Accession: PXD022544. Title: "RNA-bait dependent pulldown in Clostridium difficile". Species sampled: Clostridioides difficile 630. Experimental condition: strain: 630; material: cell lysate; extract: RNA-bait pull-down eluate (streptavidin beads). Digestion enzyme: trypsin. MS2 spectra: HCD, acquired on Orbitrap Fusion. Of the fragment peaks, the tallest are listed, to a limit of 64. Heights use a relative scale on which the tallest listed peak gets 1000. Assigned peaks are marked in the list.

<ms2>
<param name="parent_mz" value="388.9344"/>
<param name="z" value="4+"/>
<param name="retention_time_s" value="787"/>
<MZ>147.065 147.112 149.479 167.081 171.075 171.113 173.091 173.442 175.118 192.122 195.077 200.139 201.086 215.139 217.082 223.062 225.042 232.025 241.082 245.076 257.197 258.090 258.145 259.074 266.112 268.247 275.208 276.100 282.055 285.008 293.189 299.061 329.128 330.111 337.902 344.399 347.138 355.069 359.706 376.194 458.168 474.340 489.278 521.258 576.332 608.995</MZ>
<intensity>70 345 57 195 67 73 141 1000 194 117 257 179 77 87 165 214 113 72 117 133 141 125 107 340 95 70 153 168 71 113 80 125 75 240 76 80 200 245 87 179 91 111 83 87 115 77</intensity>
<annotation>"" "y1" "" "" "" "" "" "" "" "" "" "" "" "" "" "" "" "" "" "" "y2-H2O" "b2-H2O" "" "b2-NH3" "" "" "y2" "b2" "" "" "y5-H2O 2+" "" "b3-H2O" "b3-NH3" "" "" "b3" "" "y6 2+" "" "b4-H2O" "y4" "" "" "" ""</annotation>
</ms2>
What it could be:
1. QM[Oxidation]AEEETDEAKKK, probability 99%
Mods: oxidation on M2
Calculated mass: 1551.7087 Da
Error: -0.1 ppm
Matched intensity: 31%
Cleavages seen: 6 of 12
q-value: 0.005
Observed mass: 1551.708 Da